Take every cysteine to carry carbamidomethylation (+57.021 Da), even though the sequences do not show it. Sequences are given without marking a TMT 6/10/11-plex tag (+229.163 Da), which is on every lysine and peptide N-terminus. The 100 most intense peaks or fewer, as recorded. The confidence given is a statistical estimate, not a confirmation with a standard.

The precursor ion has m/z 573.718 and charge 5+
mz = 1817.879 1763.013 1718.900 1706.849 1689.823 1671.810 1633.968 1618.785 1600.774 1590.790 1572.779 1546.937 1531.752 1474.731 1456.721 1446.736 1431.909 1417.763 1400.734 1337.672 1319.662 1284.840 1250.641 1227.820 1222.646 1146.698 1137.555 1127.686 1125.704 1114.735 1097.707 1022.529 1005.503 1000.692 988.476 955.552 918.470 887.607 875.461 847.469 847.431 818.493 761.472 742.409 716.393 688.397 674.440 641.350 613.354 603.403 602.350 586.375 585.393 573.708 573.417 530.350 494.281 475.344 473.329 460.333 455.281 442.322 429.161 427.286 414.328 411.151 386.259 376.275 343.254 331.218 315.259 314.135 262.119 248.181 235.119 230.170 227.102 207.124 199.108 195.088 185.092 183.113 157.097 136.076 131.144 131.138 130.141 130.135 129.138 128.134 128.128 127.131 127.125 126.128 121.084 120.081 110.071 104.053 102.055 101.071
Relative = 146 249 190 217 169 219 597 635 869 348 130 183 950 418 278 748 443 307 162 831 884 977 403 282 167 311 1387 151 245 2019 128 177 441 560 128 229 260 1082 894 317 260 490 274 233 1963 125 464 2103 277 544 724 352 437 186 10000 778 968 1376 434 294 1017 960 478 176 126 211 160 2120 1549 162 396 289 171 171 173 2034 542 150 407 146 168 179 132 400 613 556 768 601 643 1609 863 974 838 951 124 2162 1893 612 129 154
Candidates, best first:
  GPAFNMASPESDFGINLKGPK, 99%
Mods: only the fixed ones
Chemical formula: C121[13C]12H209N28[15N]3O36S
Calculated monoisotopic mass: 2863.5511 Da
Intensity explained: 44%
Protein: Neuroblast differentiation-associated protein AHNAK (AHNAK, Q09666)
Location: 5545-5565
Protein's organism: Homo sapiens
Measured neutral mass: 2863.554 Da
Order not shown by the fragments: G1-A3
Matched peaks: [(102.055, "imm(E)"), (104.053, "imm(M)"), (120.081, "imm(F)"), (121.084, "imm(F) iso1"), (126.128, "reporter ion"), (127.125, "reporter ion"), (127.131, "reporter ion"), (128.128, "reporter ion"), (128.134, "reporter ion"), (129.138, "reporter ion"), (130.135, "reporter ion"), (130.141, "reporter ion"), (131.138, "reporter ion"), (131.144, "reporter ion"), (230.170, "whole tag"), (314.135, "int SPE"), (376.275, "y1"), (427.286, "a3"), (429.161, "int PESD"), (455.281, "b3"), (473.329, "y2"), (530.350, "y3"), (585.393, "int NLK"), (602.350, "b4"), (688.397, "a5"), (716.393, "b5"), (847.431, "b6"), (887.607, "y4"), (918.470, "b7"), (988.476, "b8-NH3"), (1000.692, "y5"), (1005.503, "b8"), (1097.707, "y6-NH3"), (1114.735, "y6"), (1227.820, "y7"), (1284.840, "y8"), (1431.909, "y9"), (1546.937, "y10"), (1633.968, "y11"), (1763.013, "y12")]

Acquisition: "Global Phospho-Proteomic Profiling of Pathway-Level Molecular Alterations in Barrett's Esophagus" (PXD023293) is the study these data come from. Sample: Homo sapiens. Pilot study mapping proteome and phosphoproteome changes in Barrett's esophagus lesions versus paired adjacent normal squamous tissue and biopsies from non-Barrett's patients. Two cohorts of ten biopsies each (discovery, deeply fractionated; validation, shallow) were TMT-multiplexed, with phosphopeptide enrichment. Sample conditions: material: esophageal biopsy; multiplexed: Barrett's esophagus, paired adjacent normal and non-Barrett's control biopsies. Digestion enzyme: trypsin. Acquisition was done on Q Exactive HF-X. Fragment peaks have been charge-reduced to 1+ wherever their charge could be determined.